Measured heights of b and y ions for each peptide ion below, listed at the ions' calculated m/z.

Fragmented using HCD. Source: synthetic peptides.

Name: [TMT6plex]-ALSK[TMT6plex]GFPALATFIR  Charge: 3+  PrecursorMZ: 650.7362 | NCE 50
(175.119 100) (y_1)
(531.839 99) (b_6²⁺)
(301.207 90) (b_1)
(615.884 54) (b_8²⁺)
(458.305 47) (b_5²⁺)
(414.291 38) (b_2)
(888.530 32) (y_8)
(501.323 21) (b_3)
(580.366 16) (b_7²⁺)
(429.794 13) (b_4²⁺)
(1092.620 13) (y_10)
(288.203 12) (y_2)
(435.271 11) (y_3)
(607.356 11) (y_5)
(672.426 11) (b_9²⁺)
(720.440 11) (y_6)
(536.319 10) (y_4)
(758.469 9) (b_11²⁺)
(791.477 7) (y_7)
(1035.599 6) (y_9)
(915.603 5) (b_5)
(1062.671 4) (b_6)
(1159.724 3) (b_7)

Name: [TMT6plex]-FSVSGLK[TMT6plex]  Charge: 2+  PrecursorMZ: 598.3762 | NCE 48
(464.271 100) (b_2)
(377.239 87) (b_1)
(376.276 69) (y_1)
(633.413 26) (y_4)
(563.339 23) (b_3)
(546.381 21) (y_3)
(650.371 21) (b_4)
(707.393 17) (b_5)
(489.360 13) (y_2)
(819.514 8) (y_6)
(732.482 6) (y_5)
(820.477 5) (b_6)

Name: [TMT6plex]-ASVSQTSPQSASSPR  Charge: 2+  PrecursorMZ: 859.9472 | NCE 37
(388.239 100) (b_2)
(1232.587 93) (y_12)
(890.478 92) (b_7)
(829.416 76) (y_8)
(301.207 75) (b_1)
(1418.687 68) (y_14)
(487.308 62) (b_3)
(1017.496 48) (y_10)
(803.446 46) (b_6)
(702.398 45) (b_5)
(916.448 44) (y_9)
(574.340 38) (b_4)
(272.172 33) (y_2)
(1145.555 29) (y_11)
(1331.655 29) (y_13)
(604.305 16) (y_6)
(1202.621 16) (b_10)
(175.119 15) (y_1)
(359.204 15) (y_3)
(517.273 14) (y_5)
(1115.589 14) (b_9)
(446.236 13) (y_4)
(1273.659 11) (b_11)
(1360.691 9) (b_12)
(1447.723 9) (b_13)
(732.363 7) (y_7)

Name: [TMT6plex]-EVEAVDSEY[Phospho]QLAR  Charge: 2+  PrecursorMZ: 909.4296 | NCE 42
(359.213 100) (b_1)
(175.119 71) (y_1)
(587.324 66) (b_3)
(658.361 58) (b_4)
(946.403 45) (y_7)
(872.456 42) (b_6)
(458.281 35) (b_2)
(757.429 27) (b_5)
(246.156 20) (y_2)
(1088.531 20) (b_8)
(730.328 15) (y_5)
(959.488 12) (b_7)
(1231.535 9) (y_10)
(1061.430 8) (y_8)
(487.299 7) (y_4)
(1331.561 4) (b_9)
(1459.646 4) (y_12)
(859.371 3) (y_6)
(1160.498 3) (y_9)
(1360.578 2) (y_11)

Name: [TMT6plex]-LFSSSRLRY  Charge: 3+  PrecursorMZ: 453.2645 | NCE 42
(343.254 100) (b_1)
(490.323 47) (b_2)
(577.355 21) (b_3)
(451.266 14) (y_3)
(454.264 10) (b_6²⁺)
(664.387 9) (b_4)
(508.270 8) (y_8²⁺)
(338.182 7) (y_2)
(510.806 7) (b_7²⁺)
(182.081 4) (y_1)
(751.419 3) (b_5)
(868.464 3) (y_7)
(1015.532 3) (y_8)
(391.219 2) (y_6²⁺)
(781.432 2) (y_6)
(304.187 1) (y_4²⁺)
(434.735 1) (y_7²⁺)
(1020.604 1) (b_7)

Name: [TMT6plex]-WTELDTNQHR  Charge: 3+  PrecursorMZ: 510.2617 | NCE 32
(646.340 100) (b_3)
(770.354 45) (y_6)
(874.451 39) (b_5)
(655.327 37) (y_5)
(554.279 32) (y_4)
(517.297 31) (b_2)
(328.167 22) (y_5²⁺)
(175.119 21) (y_1)
(440.236 21) (y_3)
(759.424 20) (b_4)
(312.178 18) (y_2)
(416.250 11) (b_1)
(883.438 9) (y_7)
(385.681 7) (y_6²⁺)
(277.643 5) (y_4²⁺)
(442.223 4) (y_7²⁺)
(975.498 4) (b_6)
(156.593 2) (y_2²⁺)
(1012.481 2) (y_8)
(1089.541 2) (b_7)
(1217.600 2) (b_8)

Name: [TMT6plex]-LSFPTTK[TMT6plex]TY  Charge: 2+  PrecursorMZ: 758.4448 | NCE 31
(939.535 100) (y_6)
(343.254 67) (b_1)
(577.355 62) (b_3)
(430.286 56) (b_2)
(1173.635 52) (y_8)
(617.384 39) (b_7²⁺)
(667.908 39) (b_8²⁺)
(1086.603 25) (y_7)
(640.387 13) (y_3)
(741.434 12) (y_4)
(842.482 7) (y_5)
(876.503 6) (b_6)
(775.455 5) (b_5)
(470.271 4) (y_6²⁺)